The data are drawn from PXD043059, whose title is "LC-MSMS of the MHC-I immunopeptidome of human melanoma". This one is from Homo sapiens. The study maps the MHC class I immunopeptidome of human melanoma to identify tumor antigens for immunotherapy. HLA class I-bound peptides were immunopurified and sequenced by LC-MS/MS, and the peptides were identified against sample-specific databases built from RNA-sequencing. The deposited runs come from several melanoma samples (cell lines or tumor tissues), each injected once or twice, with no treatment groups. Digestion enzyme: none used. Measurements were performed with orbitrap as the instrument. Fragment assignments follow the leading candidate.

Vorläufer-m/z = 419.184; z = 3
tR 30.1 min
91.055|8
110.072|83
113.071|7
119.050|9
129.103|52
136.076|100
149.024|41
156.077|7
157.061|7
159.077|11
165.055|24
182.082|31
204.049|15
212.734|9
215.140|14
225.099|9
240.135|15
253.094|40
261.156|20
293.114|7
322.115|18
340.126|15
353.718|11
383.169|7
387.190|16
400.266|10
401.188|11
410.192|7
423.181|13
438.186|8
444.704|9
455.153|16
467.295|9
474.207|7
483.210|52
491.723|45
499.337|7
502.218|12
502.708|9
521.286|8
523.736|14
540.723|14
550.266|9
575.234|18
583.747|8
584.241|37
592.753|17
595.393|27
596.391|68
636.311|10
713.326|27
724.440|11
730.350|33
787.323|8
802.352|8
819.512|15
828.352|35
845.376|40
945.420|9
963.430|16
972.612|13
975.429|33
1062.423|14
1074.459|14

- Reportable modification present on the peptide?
  No, nothing to report.

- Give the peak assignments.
  182.082: y1 +Y
730.350: y5
845.376: y6 +D
491.723: y7++ +H
592.753: y9++ +SD
159.077: b2 +AS
423.181: b7++
1074.459: b9 +TQ
293.114: y2-NH3
550.266: y4-NH3
713.326: y5-NH3
828.352: y6-NH3
483.210: y7-NH3++
540.723: y8-NH3++
583.747: y9-H2O++
584.241: y9-NH3++
225.099: internal DH-CO
253.094: internal DH
322.115: internal SDH-H2O
340.126: internal SDH
455.153: internal SDHD
110.072: imm(H)
136.076: imm(Y)

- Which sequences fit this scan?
  ASDHDYRTQY (99%)

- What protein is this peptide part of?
  Nebulin-related-anchoring protein (NRAP, Q86VF7), residues 1376 to 1385.